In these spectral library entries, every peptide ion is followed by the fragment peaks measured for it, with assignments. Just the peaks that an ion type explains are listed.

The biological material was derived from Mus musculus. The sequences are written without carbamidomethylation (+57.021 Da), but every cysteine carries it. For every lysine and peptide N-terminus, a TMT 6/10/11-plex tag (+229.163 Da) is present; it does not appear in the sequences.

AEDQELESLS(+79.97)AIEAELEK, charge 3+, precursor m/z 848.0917
230.1709	93	tag ion
243.1346	18	int EL
376.2766	71	y1
505.3196	45	y2
545.2784	36	b3
618.4048	32	y3
673.3370	27	b4
729.4366	23	y4-H2O
747.4481	22	y4
774.3853	14	a5
802.3804	100	b5
818.4858	24	y5
915.4645	41	b6
947.5276	24	y6
1044.5074	44	b7
1113.5198	16	b8-H2O
1131.5406	18	b8
Estimated confidence: probable